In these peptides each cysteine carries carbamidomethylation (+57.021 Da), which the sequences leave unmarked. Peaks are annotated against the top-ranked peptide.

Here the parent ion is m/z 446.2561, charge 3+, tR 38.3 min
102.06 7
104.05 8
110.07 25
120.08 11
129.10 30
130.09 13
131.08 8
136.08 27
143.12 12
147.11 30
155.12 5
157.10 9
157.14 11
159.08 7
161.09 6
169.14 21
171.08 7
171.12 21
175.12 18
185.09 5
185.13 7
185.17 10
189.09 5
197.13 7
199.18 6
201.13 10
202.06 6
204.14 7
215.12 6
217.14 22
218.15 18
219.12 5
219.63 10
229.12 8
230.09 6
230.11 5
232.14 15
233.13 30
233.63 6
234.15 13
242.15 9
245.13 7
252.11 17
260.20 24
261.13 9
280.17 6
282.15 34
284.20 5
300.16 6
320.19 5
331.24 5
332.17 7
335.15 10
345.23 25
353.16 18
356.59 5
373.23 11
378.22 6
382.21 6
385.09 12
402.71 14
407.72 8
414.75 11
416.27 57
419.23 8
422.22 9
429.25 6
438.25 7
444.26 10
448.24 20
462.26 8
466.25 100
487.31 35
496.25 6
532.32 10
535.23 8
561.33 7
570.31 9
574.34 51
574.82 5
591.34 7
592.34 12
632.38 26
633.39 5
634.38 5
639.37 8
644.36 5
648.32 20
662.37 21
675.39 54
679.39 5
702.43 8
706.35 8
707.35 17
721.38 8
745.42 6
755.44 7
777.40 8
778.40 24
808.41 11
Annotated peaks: y1 +R 175.12; y2 +G 232.14; y3 +L 345.23; y4 +A 416.27; y5 +A 487.31; y6 +S 574.34; y7 +T 675.39; b2 +HN 252.11; b3 +T 353.16; b4 +L 466.25; b4(2+) 233.63; b5(2+) +P 282.15; b6 +V 662.37; b7(2+) +T 382.21; y2-17 215.12; y12-18(2+) 591.34; b3-18 335.15; b4-18 448.24; b6-18 644.36; a4 438.25; a6 634.38; int(SAA) 230.11; int(ALG) 242.15; imm H 110.07
Matches:
* HNTLPVTSAALGR - 99%
Precursor mass error: +15.4 ppm
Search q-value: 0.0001
Neutral mass: 1335.746 Da

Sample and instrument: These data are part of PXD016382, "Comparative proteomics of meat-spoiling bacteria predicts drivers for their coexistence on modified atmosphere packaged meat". Sample conditions: material: bacterial cells; medium: meat simulation medium; time: exponential growth phase. Digestion of the proteins employed trypsin. Instrument: Q Exactive HF-X; fragmentation: HCD.